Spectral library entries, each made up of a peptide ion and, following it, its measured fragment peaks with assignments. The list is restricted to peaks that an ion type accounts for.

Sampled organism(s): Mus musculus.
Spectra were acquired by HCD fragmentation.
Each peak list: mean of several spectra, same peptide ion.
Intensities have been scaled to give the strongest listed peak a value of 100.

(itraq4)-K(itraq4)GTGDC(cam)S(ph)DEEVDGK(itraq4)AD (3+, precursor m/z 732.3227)
145.109 12 whole tag
330.227 8 int. GK(itraq4)
374.216 100 b5^2+
445.254 9 int. DGK(itraq4)
454.230 10 b6^2+
488.742 13 b7-H3PO4^2+
516.283 9 y4-H2O
534.301 66 y4
546.256 51 b8-H3PO4^2+
610.778 17 b9-H3PO4^2+
631.314 6 y5-H2O
649.328 80 y5
675.298 27 b10-H3PO4^2+
699.665 21 precursor-H3PO4^3+
699.998 31 precursor-H3PO4^3+ 13C
724.287 8 b10^2+
747.427 30 b5
748.398 52 y6
782.348 6 b12-H3PO4^2+
859.426 8 y7-H2O
877.440 18 y7
988.465 9 y8-H2O
1006.482 11 y8
Reliability: confident

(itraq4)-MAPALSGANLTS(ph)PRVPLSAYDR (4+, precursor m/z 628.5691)
136.076 10 Y immonium
145.061 7 int. SG
145.109 9 whole tag
175.119 29 y1
243.109 4 int. GAN
276.151 7 b1
330.141 4 int. SGAN
347.188 26 b2
453.211 4 y3
487.283 9 a4
515.278 100 b4
587.324 58 y10^2+
611.277 10 y5
621.834 8 y11-H3PO4^2+
672.357 15 y12-H3PO4^2+
697.389 4 b6-H2O
715.397 4 b6
728.901 8 y13-H3PO4^2+
754.407 6 b7-H2O
772.416 10 b7
785.923 14 y14-H3PO4^2+
821.419 21 y7
834.910 6 y14^2+
843.457 4 b8
849.953 9 y16-H3PO4^2+
893.469 9 y17-H3PO4^2+
920.492 7 y8
957.502 4 b9
Reliability: confident

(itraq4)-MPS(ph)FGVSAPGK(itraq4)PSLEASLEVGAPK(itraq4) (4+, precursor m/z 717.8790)
102.055 6 E immonium
120.081 3 F immonium
145.109 17 whole tag
157.097 5 int. GV
169.097 2 int. AP
173.128 4 int. SL-CO
183.114 3 int. SL-H2O
194.638 6 y2^2+
201.123 6 int. SL
243.134 5 int. LE
248.156 3 a1
276.150 8 b1
291.215 18 y1
370.257 3 y2-H2O
388.268 100 y2
427.278 3 int. PGK(itraq4)
442.225 3 b3-H3PO4
459.306 10 y3
516.327 47 y4
589.291 4 b4-H3PO4
615.396 17 y5
646.313 7 b5-H3PO4
665.366 8 b11-H3PO4^2+
714.357 4 b11^2+
726.424 3 y6-H2O
744.292 3 b5
744.437 8 y6
745.382 5 b6-H3PO4
832.412 2 b7-H3PO4
843.357 4 b6
878.473 7 b15-H3PO4^2+
903.451 5 b8-H3PO4
912.380 5 b7-H2O
913.992 5 b16-H3PO4^2+
914.499 7 b16-H3PO4^2+ 13C
927.456 3 b15^2+
957.508 8 b17-H3PO4^2+
983.415 4 b8-H2O
997.489 9 b17-H2O^2+
1078.572 7 b19-H3PO4^2+
1127.563 2 b19^2+
Reliability: confident